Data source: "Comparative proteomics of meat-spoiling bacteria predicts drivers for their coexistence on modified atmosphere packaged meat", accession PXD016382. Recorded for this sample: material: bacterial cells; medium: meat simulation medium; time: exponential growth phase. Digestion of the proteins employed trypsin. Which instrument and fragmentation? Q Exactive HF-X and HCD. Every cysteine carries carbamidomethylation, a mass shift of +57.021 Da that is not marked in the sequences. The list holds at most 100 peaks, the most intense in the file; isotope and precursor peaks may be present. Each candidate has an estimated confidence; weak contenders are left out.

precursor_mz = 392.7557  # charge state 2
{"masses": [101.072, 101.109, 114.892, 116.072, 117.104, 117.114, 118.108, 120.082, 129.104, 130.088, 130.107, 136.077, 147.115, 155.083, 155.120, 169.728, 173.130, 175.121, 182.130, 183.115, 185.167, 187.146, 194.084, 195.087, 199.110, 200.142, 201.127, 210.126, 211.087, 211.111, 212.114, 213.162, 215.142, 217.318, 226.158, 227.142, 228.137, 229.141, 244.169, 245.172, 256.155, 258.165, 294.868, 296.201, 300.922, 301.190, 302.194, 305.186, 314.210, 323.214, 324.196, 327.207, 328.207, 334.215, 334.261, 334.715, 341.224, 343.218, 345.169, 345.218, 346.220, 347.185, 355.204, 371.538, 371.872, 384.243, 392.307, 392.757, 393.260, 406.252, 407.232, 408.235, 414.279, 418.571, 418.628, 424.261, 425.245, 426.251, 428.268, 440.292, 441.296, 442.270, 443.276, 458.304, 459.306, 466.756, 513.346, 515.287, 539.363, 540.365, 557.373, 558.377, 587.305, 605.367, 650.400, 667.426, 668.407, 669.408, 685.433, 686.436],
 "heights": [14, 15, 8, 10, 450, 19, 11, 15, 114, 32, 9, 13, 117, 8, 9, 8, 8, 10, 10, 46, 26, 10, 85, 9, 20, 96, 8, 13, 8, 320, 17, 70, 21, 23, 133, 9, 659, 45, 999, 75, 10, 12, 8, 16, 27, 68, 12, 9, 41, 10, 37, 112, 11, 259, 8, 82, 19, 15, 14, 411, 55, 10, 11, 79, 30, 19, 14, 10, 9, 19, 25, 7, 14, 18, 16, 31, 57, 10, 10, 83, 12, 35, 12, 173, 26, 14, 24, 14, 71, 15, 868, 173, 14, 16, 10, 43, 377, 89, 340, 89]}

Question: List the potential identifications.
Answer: VQVITPK (confidence 0.99)

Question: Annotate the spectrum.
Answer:
101.07: immonium Q
101.11: immonium K
129.10: y1-18
130.09: y1-17
130.11: y1-18 isotope
147.12: y1
185.17: int(VI-28)
187.15: int(IT-28)
199.11: int(TP)
200.14: a2
210.13: b2-18
211.11: b2-17
212.11: b2-17 isotope
213.16: int(VI)
215.14: int(IT)
226.16: y2-18
227.14: y2-17
228.14: b2
229.14: b2 isotope
244.17: y2
245.17: y2 isotope
296.20: int(VIT-18)
314.21: int(VIT)
327.21: b3
328.21: b3 isotope
334.22: y6-18^2+
334.72: y6-18^2+ isotope
341.22: int(QVI)
343.22: y6^2+
345.22: y3
346.22: y3 isotope
384.24: precursor-17^2+
392.76: precursor^2+
393.26: precursor^2+ isotope
440.29: b4
441.30: b4 isotope
442.27: int(QVIT)
443.28: int(QVIT) isotope
458.30: y4
459.31: y4 isotope
539.36: y5-18
540.37: y5-18 isotope
557.37: y5
558.38: y5 isotope
667.43: y6-18
668.41: y6-17
669.41: y6-17 isotope
685.43: y6
686.44: y6 isotope

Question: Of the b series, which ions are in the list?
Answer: b2, b3 and b4.

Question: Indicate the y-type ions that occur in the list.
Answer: y1, y2, y3, y4, y5 and y6.

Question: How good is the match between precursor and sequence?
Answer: The computed m/z is 392.7500; the error is therefore +14.5 ppm.

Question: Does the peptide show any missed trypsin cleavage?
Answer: There are none.